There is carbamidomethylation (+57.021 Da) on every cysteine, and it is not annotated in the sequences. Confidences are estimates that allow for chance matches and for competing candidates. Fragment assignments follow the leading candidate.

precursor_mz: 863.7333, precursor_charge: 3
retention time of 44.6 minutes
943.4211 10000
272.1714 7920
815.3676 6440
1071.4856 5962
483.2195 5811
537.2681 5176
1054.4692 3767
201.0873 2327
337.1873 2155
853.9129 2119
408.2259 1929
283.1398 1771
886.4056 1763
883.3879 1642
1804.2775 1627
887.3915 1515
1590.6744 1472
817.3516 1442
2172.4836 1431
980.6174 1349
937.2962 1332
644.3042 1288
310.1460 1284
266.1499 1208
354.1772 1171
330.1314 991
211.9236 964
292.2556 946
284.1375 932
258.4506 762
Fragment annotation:
943.4211,y9
272.1714,y2
815.3676,y7
1071.4856,y10
483.2195,PGQAE internal
537.2681,PPAAAE internal
1054.4692,y10-NH3
201.0873,b2
337.1873,PPAA internal
853.9129,y17 2+
408.2259,PPAAA internal
283.1398,PGQ internal
886.4056,y8
883.3879,b9
644.3042,y5
266.1499,PPA internal
354.1772,APGQ internal
330.1314,b3
Interpretation: AQ(deam)EAPGQAEPPAAAEVQGAGNENEPR - fairly confident
Chemical formula: C106H165N33O43
Calculated mass: 2588.1739 Da
Precursor mass error: +1.6 ppm
Share of listed intensity explained: 81%
Protein: Na(+)/H(+) exchange regulatory cofactor NHE-RF1 (NHERF1, O14745)
Residues: 113-138
Taxon: Homo sapiens
Measured neutral mass: 2588.178 Da

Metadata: This sample is of Homo sapiens origin. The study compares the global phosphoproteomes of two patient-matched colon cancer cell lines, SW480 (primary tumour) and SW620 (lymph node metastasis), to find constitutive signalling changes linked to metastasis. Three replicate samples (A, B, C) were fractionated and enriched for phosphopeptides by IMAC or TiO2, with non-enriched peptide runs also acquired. The proteins had been digested by trypsin. The experiment used HCD for fragmentation.